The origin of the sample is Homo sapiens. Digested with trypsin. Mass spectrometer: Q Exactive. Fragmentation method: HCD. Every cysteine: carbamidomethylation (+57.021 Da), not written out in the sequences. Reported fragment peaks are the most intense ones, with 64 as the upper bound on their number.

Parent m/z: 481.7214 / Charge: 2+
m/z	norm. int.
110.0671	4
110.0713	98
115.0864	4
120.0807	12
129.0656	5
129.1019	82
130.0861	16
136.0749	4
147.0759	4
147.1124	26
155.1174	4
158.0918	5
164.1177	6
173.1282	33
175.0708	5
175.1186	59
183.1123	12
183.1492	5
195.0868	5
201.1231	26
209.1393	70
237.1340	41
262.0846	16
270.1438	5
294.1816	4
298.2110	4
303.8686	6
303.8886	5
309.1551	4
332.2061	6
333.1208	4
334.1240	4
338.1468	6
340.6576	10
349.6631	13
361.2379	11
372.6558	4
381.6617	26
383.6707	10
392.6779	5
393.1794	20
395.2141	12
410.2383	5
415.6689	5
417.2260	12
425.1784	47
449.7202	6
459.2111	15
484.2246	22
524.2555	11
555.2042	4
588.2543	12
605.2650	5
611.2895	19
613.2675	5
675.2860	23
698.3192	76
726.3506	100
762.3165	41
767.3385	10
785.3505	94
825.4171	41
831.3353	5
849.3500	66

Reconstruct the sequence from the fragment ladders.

Precursor m/z = 481.7214, charge = 2+, neutral mass = 961.428 Da.

y-ion series, C-terminus onward, starting at 19.018 (water plus a proton):
y1 175.1186: +156.1008 = R
y3 459.2111: +284.0925 = a gap, perhaps H + M(+15.99)
y4 588.2543: +129.0432 = E
y5 675.2860: +87.0317 = S
y6 762.3165: +87.0305 = S
y7 849.3500: +87.0335 = S
Step from the final y ion to the whole peptide (MH+): 113.09 = L/I

Result: LSSSE{284.0925}R, incomplete where a mass is shown. Each L may be isoleucine.

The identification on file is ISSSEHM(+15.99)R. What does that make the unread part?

284.0925: HM(+15.99), 284.094 by calculation
The peptide's calculated mass is 961.429 Da.

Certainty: 0.99
Labelled peaks:
imm(H) 110.0713
y1-NH3 158.0918
a2 173.1282
y1 175.1186
b2-H2O 183.1123
b2 201.1231
b3-H2O 270.1438
y5^2 338.1468
y6-CH4SO^2 349.6631
y6-H2O^2 372.6558
y6^2 381.6617
y7-CH4SO^2 393.1794
y3-CH4SO 395.2141
y7^2 425.1784
prec-CH4SO^2 449.7202
y3 459.2111
y4-CH4SO 524.2555
y4 588.2543
y5-CH4SO 611.2895
y5 675.2860
y6-CH4SO 698.3192
y6 762.3165
y7-CH4SO 785.3505
y7-H2O 831.3353
y7 849.3500
Looks chimeric with: HVLEGHDR, 2+, precursor 481.74. Ions: b2 237.1340, y4 484.2246, y5 613.2675, y6 726.3506, y7 825.4171